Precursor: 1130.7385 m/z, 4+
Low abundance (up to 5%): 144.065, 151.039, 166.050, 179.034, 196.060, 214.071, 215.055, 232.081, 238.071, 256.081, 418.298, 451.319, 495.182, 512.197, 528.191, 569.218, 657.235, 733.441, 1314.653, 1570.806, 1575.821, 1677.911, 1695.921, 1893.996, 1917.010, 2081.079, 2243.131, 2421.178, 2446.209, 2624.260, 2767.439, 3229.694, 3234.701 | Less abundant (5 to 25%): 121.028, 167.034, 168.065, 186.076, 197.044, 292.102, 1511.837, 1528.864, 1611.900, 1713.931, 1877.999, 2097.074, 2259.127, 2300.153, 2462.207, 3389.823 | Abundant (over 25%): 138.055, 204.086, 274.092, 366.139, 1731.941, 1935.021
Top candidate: [TMTpro]-LSVEC[Carbamidomethyl]ANK[TMTpro], glycosylated (about 2991 Da of glycan, composition uncertain)
Probability correct: 0.90
Ions assigned: {"oxonium HexNAc fragment": 138.055, "oxonium HexNAc fragment": 144.065, "oxonium HexNAc-2H2O": 168.065, "oxonium HexNAc-H2O": 186.076, "oxonium HexNAc": 204.086, "oxonium NeuAc-H2O": 274.092, "oxonium NeuAc": 292.102, "oxonium HexHexNAc": 366.139, "b1": 418.298, "y1": 451.319, "oxonium HexHexNAcFuc": 512.197, "oxonium Hex2HexNAc": 528.191, "oxonium HexHexNAcNeuAc": 657.235, "b4": 733.441, "Y0": 1528.864, "Y1": 1731.941, "Y1+Fuc": 1877.999, "Y2": 1935.021, "Y2+Fuc": 2081.079, "Y3": 2097.074, "Y4": 2259.127, "Y5": 2421.178}

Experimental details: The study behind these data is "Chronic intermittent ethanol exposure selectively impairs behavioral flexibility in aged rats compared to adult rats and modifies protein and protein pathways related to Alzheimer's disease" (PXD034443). The sample was obtained from Rattus norvegicus. Sample details: material: hippocampus; time: young adult (8 weeks old at start); tmt mix: ethanol gavage and water gavage rats; fraction: 20. Digestion enzyme: trypsin. Measurements were performed with Q Exactive HF as the instrument.